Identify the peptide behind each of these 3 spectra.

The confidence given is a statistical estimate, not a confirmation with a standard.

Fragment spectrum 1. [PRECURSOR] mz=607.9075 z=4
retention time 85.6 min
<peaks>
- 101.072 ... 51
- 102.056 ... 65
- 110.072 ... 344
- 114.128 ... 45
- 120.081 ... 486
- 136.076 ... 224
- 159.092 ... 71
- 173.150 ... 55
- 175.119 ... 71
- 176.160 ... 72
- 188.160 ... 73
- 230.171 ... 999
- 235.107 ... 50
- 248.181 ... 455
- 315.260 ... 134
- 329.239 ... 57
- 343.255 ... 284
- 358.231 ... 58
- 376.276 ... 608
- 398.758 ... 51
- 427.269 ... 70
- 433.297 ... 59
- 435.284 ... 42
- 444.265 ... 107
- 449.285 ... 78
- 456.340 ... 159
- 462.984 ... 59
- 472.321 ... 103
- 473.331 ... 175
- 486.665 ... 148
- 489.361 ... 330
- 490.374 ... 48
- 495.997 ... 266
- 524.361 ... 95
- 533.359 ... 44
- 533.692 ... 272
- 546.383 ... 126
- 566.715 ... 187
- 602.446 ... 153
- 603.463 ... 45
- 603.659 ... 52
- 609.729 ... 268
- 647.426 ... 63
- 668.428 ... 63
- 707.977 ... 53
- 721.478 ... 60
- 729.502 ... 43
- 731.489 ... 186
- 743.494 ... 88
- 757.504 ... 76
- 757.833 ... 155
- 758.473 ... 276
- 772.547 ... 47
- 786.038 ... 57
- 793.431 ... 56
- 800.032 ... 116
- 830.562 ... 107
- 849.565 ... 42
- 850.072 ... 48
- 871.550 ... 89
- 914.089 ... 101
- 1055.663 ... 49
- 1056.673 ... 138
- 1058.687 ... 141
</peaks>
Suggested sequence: [TMT6plex]-QIK[TMT6plex]K[TMT6plex]QTALVELLK[TMT6plex] 99%
Mods: a TMT 6/10/11-plex tag on the N-terminus, a TMT 6/10/11-plex tag on K3, a TMT 6/10/11-plex tag on K4 and a TMT 6/10/11-plex tag on K13
Calculated monoisotopic mass: 2427.5964 Da
Precursor mass error: +1.9 ppm
Share of listed intensity explained: 45%
Species: Bos taurus
Assigned peaks:
<peaks>
- 101.072 ... 51 "imm. Q"
- 102.056 ... 65 "imm. E"
- 110.072 ... 344 "unassigned"
- 114.128 ... 45 "unassigned"
- 120.081 ... 486 "unassigned"
- 136.076 ... 224 "unassigned"
- 159.092 ... 71 "unassigned"
- 173.150 ... 55 "unassigned"
- 175.119 ... 71 "unassigned"
- 176.160 ... 72 "unassigned"
- 188.160 ... 73 "unassigned"
- 230.171 ... 999 "whole tag"
- 235.107 ... 50 "unassigned"
- 248.181 ... 455 "unassigned"
- 315.260 ... 134 "unassigned"
- 329.239 ... 57 "unassigned"
- 343.255 ... 284 "unassigned"
- 358.231 ... 58 "b1"
- 376.276 ... 608 "y1"
- 398.758 ... 51 "unassigned"
- 427.269 ... 70 "unassigned"
- 433.297 ... 59 "unassigned"
- 435.284 ... 42 "unassigned"
- 444.265 ... 107 "unassigned"
- 449.285 ... 78 "unassigned"
- 456.340 ... 159 "unassigned"
- 462.984 ... 59 "unassigned"
- 472.321 ... 103 "y6 2+"
- 473.331 ... 175 "unassigned"
- 486.665 ... 148 "unassigned"
- 489.361 ... 330 "y2"
- 490.374 ... 48 "unassigned"
- 495.997 ... 266 "b7 3+"
- 524.361 ... 95 "unassigned"
- 533.359 ... 44 "unassigned"
- 533.692 ... 272 "b8 3+"
- 546.383 ... 126 "unassigned"
- 566.715 ... 187 "b9 3+"
- 602.446 ... 153 "y3"
- 603.463 ... 45 "unassigned"
- 603.659 ... 52 "unassigned"
- 609.729 ... 268 "b10 3+"
- 647.426 ... 63 "b11 3+"
- 668.428 ... 63 "unassigned"
- 707.977 ... 53 "b6 2+"
- 721.478 ... 60 "unassigned"
- 729.502 ... 43 "unassigned"
- 731.489 ... 186 "y4"
- 743.494 ... 88 "b7 2+"
- 757.504 ... 76 "unassigned"
- 757.833 ... 155 "unassigned"
- 758.473 ... 276 "unassigned"
- 772.547 ... 47 "unassigned"
- 786.038 ... 57 "unassigned"
- 793.431 ... 56 "unassigned"
- 800.032 ... 116 "b8 2+"
- 830.562 ... 107 "y5"
- 849.565 ... 42 "b9 2+"
- 850.072 ... 48 "b9 2+ 13C"
- 871.550 ... 89 "unassigned"
- 914.089 ... 101 "b10 2+"
- 1055.663 ... 49 "unassigned"
- 1056.673 ... 138 "unassigned"
- 1058.687 ... 141 "unassigned"
</peaks>

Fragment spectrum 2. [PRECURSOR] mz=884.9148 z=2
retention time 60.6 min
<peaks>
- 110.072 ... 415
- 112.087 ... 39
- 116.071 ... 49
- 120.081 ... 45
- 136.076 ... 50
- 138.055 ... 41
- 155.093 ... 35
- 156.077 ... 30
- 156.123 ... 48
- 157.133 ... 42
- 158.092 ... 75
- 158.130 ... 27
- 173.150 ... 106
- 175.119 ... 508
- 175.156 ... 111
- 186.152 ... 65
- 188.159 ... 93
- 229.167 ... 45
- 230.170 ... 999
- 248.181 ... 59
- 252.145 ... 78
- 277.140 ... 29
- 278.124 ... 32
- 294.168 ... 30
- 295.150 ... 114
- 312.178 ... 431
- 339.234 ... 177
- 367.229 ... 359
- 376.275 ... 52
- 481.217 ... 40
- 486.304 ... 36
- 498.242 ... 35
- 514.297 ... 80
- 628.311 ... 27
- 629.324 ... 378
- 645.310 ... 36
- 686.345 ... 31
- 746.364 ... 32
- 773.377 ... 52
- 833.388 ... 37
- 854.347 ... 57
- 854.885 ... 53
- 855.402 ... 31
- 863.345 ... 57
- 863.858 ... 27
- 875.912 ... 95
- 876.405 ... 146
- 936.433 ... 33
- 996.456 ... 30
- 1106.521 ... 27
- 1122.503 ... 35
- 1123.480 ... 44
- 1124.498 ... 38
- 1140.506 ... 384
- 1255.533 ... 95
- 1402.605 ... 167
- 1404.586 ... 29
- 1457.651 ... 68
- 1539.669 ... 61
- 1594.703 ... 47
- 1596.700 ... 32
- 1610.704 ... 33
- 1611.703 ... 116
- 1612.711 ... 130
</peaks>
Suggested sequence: [TMT6plex]-HFDGSYSTFGEHR 99%
Mods: a TMT 6/10/11-plex tag on the N-terminus
Calculated monoisotopic mass: 1767.8168 Da
Precursor mass error: -1.0 ppm
Share of listed intensity explained: 76%
Species: Bos taurus
Assigned peaks:
<peaks>
- 110.072 ... 415 "imm. H"
- 112.087 ... 39 "imm. R-NH3"
- 116.071 ... 49 "unassigned"
- 120.081 ... 45 "imm. F"
- 136.076 ... 50 "imm. Y"
- 138.055 ... 41 "unassigned"
- 155.093 ... 35 "unassigned"
- 156.077 ... 30 "unassigned"
- 156.123 ... 48 "unassigned"
- 157.133 ... 42 "unassigned"
- 158.092 ... 75 "y1-NH3"
- 158.130 ... 27 "unassigned"
- 173.150 ... 106 "unassigned"
- 175.119 ... 508 "y1"
- 175.156 ... 111 "unassigned"
- 186.152 ... 65 "unassigned"
- 188.159 ... 93 "unassigned"
- 229.167 ... 45 "unassigned"
- 230.170 ... 999 "whole tag"
- 248.181 ... 59 "unassigned"
- 252.145 ... 78 "unassigned"
- 277.140 ... 29 "unassigned"
- 278.124 ... 32 "unassigned"
- 294.168 ... 30 "y2-H2O"
- 295.150 ... 114 "y2-NH3"
- 312.178 ... 431 "y2"
- 339.234 ... 177 "a1"
- 367.229 ... 359 "b1"
- 376.275 ... 52 "unassigned"
- 481.217 ... 40 "y4-NH3"
- 486.304 ... 36 "a2"
- 498.242 ... 35 "y4"
- 514.297 ... 80 "b2"
- 628.311 ... 27 "unassigned"
- 629.324 ... 378 "b3"
- 645.310 ... 36 "y5"
- 686.345 ... 31 "b4"
- 746.364 ... 32 "y6"
- 773.377 ... 52 "b5"
- 833.388 ... 37 "y7"
- 854.347 ... 57 "unassigned"
- 854.885 ... 53 "unassigned"
- 855.402 ... 31 "unassigned"
- 863.345 ... 57 "unassigned"
- 863.858 ... 27 "unassigned"
- 875.912 ... 95 "prec-H2O 2+"
- 876.405 ... 146 "prec-NH3 2+"
- 936.433 ... 33 "b6"
- 996.456 ... 30 "y8"
- 1106.521 ... 27 "unassigned"
- 1122.503 ... 35 "y10-H2O"
- 1123.480 ... 44 "y10-NH3"
- 1124.498 ... 38 "unassigned"
- 1140.506 ... 384 "y10"
- 1255.533 ... 95 "y11"
- 1402.605 ... 167 "y12"
- 1404.586 ... 29 "unassigned"
- 1457.651 ... 68 "b11"
- 1539.669 ... 61 "unassigned"
- 1594.703 ... 47 "b12"
- 1596.700 ... 32 "unassigned"
- 1610.704 ... 33 "unassigned"
- 1611.703 ... 116 "unassigned"
- 1612.711 ... 130 "unassigned"
</peaks>

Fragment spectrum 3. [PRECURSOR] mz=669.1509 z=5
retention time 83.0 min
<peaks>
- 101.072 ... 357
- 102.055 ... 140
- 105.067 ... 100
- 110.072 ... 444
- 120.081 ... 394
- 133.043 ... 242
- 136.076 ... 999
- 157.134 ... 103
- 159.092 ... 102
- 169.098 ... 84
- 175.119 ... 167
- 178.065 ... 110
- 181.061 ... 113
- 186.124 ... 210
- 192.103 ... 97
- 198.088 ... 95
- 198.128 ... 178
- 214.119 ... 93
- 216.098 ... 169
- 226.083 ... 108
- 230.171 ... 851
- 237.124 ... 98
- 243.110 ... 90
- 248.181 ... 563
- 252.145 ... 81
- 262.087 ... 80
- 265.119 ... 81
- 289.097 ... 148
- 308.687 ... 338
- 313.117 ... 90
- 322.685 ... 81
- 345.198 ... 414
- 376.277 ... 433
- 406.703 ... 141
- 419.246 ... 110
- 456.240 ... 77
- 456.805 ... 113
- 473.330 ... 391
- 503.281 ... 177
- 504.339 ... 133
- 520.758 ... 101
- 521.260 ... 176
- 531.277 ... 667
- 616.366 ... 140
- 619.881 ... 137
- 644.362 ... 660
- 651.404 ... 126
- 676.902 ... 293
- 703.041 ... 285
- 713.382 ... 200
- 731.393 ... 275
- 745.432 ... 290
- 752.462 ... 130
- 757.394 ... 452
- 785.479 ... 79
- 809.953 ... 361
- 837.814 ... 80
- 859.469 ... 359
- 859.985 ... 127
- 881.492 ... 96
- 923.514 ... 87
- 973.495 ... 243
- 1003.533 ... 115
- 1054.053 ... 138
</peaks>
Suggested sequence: [TMT6plex]-DWLSQNVYTC[Carbamidomethyl]QVEHNK[TMT6plex]ETFQK[TMT6plex] 99%
Mods: a TMT 6/10/11-plex tag on the N-terminus, carbamidomethylation on C10, a TMT 6/10/11-plex tag on K16 and a TMT 6/10/11-plex tag on K21
Calculated monoisotopic mass: 3340.7119 Da
Precursor mass error: +1.9 ppm
Share of listed intensity explained: 72%
Assigned peaks:
<peaks>
- 101.072 ... 357 "imm. Q"
- 102.055 ... 140 "imm. E"
- 105.067 ... 100 "unassigned"
- 110.072 ... 444 "imm. H"
- 120.081 ... 394 "imm. F"
- 133.043 ... 242 "imm. C(cam)"
- 136.076 ... 999 "imm. Y"
- 157.134 ... 103 "unassigned"
- 159.092 ... 102 "imm. W"
- 169.098 ... 84 "unassigned"
- 175.119 ... 167 "unassigned"
- 178.065 ... 110 "unassigned"
- 181.061 ... 113 "unassigned"
- 186.124 ... 210 "int NV-CO"
- 192.103 ... 97 "unassigned"
- 198.088 ... 95 "int SQ-H2O"
- 198.128 ... 178 "unassigned"
- 214.119 ... 93 "int NV"
- 216.098 ... 169 "int SQ"
- 226.083 ... 108 "unassigned"
- 230.171 ... 851 "whole tag"
- 237.124 ... 98 "int YT-CO"
- 243.110 ... 90 "int QN"
- 248.181 ... 563 "unassigned"
- 252.145 ... 81 "unassigned"
- 262.087 ... 80 "int TC[Carbamidomethyl]"
- 265.119 ... 81 "int YT"
- 289.097 ... 148 "int C[Carbamidomethyl]Q"
- 308.687 ... 338 "unassigned"
- 313.117 ... 90 "unassigned"
- 322.685 ... 81 "unassigned"
- 345.198 ... 414 "b1"
- 376.277 ... 433 "y1"
- 406.703 ... 141 "unassigned"
- 419.246 ... 110 "unassigned"
- 456.240 ... 77 "unassigned"
- 456.805 ... 113 "unassigned"
- 473.330 ... 391 "unassigned"
- 503.281 ... 177 "a2"
- 504.339 ... 133 "y2"
- 520.758 ... 101 "unassigned"
- 521.260 ... 176 "unassigned"
- 531.277 ... 667 "b2"
- 616.366 ... 140 "a3"
- 619.881 ... 137 "y6 2+"
- 644.362 ... 660 "b3"
- 651.404 ... 126 "y3"
- 676.902 ... 293 "y7 2+"
- 703.041 ... 285 "y13 3+"
- 713.382 ... 200 "b4-H2O"
- 731.393 ... 275 "b4"
- 745.432 ... 290 "y8 2+"
- 752.462 ... 130 "unassigned"
- 757.394 ... 452 "y14 3+"
- 785.479 ... 79 "unassigned"
- 809.953 ... 361 "y9 2+"
- 837.814 ... 80 "unassigned"
- 859.469 ... 359 "unassigned"
- 859.985 ... 127 "unassigned"
- 881.492 ... 96 "y5"
- 923.514 ... 87 "y11 2+"
- 973.495 ... 243 "b6"
- 1003.533 ... 115 "y12 2+"
- 1054.053 ... 138 "y13 2+"
</peaks>

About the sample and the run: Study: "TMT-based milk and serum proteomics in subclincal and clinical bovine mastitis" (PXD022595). The sample comes from Bos taurus. Digestion: trypsin. The measurements were made on Q Exactive.